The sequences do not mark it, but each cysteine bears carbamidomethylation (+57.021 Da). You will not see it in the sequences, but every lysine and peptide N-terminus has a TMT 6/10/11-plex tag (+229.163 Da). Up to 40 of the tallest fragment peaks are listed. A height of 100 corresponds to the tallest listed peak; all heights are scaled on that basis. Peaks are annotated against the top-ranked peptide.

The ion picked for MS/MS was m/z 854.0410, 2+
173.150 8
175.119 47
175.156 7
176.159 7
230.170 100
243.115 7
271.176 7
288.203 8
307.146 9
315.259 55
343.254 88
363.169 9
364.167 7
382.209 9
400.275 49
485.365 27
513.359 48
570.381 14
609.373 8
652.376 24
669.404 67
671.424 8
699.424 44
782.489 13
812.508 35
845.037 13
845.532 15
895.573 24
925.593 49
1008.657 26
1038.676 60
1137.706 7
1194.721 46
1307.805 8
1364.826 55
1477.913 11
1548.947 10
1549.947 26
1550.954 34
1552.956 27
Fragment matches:
| m/z | ion |
|---|---|
| 175.12 | y1 |
| 288.20 | y2 |
| 669.40 | y6 |
| 782.49 | y7 |
| 895.57 | y8 |
| 1008.66 | y9 |
| 1137.71 | y10 |
| 1194.72 | y11 |
| 1307.81 | y12 |
| 1364.83 | y13 |
| 343.25 | b1 |
| 400.28 | b2 |
| 513.36 | b3 |
| 570.38 | b4 |
| 699.42 | b5 |
| 812.51 | b6 |
| 925.59 | b7 |
| 1038.68 | b8 |
| 271.18 | y2-NH3 |
| 652.38 | y6-NH3 |
| 315.26 | a1 |
| 485.37 | a3 |
| 671.42 | a5 |
| 845.04 | prec-H2O²⁺ |
| 845.53 | prec-NH3²⁺ |
| 382.21 | int PLGN |
| 230.17 | intact tag |
Likeliest peptide: IGIGEILIPLGNLR, probability 0.99
Elemental formula: C76[13C]4H140N19[15N]O20
Error: +1.0 ppm
Cleavages seen: 10 of 13
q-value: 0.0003
Measured neutral mass: 1706.067 Da

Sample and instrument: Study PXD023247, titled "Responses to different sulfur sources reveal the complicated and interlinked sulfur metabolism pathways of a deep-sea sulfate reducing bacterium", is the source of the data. The sample was prepared from Oceanidesulfovibrio marinus. Sample conditions: run type: fraction series; strain: CS1; material: cells. Protease used: trypsin. The spectra come from Q Exactive Plus, and fragmentation was by HCD.